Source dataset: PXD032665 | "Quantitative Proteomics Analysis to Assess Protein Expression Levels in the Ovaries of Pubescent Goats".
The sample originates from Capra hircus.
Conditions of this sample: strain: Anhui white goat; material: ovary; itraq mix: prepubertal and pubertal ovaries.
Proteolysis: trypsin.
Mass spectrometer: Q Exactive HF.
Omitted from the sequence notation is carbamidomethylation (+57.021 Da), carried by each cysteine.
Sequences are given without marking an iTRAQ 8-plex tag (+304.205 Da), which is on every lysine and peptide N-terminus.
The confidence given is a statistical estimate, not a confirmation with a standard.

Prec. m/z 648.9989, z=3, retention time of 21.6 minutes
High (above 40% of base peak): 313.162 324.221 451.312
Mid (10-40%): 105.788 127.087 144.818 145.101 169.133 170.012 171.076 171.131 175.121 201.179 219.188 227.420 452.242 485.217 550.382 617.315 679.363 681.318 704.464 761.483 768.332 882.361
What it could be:
1. M[Oxidation]NDSNSSGAGGPVK, almost certain, 99%
Modifications: oxidation on M1
Calculated mass: 1943.9832 Da
Precursor error: -4.3 ppm
Bond coverage: 8 of 13
Protein: small monomeric GTPase (RAB8B, A0A452F9L1)
Location: 177-190
Taxon: Capra hircus
Observed mass: 1943.975 Da
Explained peaks:
| m/z | ion |
|---|---|
| 324.221 | y3 2+ |
| 451.312 | y1 |
| 452.242 | b1 |
| 550.382 | y2 |
| 617.315 | b3-CH4SO |
| 681.318 | b3 |
| 704.464 | y4 |
| 761.483 | y5 |
| 768.332 | b4 |